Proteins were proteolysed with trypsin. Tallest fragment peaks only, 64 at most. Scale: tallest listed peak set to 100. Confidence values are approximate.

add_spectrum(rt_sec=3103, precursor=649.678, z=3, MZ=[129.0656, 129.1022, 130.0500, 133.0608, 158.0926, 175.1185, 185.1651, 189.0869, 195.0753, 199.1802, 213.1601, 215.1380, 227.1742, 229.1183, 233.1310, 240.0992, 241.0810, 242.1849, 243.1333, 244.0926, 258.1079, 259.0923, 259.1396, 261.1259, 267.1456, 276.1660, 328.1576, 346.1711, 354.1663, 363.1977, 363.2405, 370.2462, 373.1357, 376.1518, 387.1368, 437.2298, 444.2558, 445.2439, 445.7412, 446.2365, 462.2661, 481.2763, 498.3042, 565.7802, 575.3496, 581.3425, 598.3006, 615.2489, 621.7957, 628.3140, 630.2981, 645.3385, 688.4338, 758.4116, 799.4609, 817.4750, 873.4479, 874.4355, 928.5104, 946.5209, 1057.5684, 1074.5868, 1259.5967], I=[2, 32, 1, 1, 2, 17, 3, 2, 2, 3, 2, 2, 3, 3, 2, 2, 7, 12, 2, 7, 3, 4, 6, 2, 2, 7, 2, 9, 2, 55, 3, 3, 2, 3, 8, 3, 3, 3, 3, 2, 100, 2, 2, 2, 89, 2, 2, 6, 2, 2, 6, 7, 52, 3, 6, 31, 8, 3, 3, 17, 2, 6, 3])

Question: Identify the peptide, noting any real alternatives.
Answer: LKQQM[Oxidation]LDQEELLVSTR, 95%

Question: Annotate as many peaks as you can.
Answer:
y_1-17 158.0926
y_1 175.1185
internal-LV-28 185.1651
internal-ST 189.0869
internal-LL-28 199.1802
internal-LV 213.1601
internal-EL-28 215.1380
internal-LL 227.1742
internal-LD 229.1183
internal-M[Oxidation]L-28 233.1310
internal-QE-18 240.0992
internal-EE-18 241.0810
b_2 242.1849
internal-EL 243.1333
internal-DQ 244.0926
internal-QE 258.1079
internal-EE 259.0923
y_2-17 259.1396
internal-M[Oxidation]L 261.1259
y_2 276.1660
y_3-17 346.1711
y_3 363.1977
b_3 370.2462
internal-DQE 373.1357
internal-M[Oxidation]LD 376.1518
b_7^2+ 437.2298
y_4-18 444.2558
y_4-17 445.2439
y_4 462.2661
b_4-17 481.2763
b_4 498.3042
b_9^2+ 565.7802
y_5 575.3496
b_5-64 581.3425
b_5-17 628.3140
b_10^2+ 630.2981
b_5 645.3385
y_6 688.4338
y_7-18 799.4609
y_7 817.4750
b_7 873.4479
y_8-18 928.5104
y_8 946.5209
y_9 1074.5868
b_10 1259.5967

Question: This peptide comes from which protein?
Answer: Kinesin heavy chain isoform 5A (KIF5A, Q12840), residues 445 to 460.

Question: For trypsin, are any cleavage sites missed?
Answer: The peptide has 1, after K2.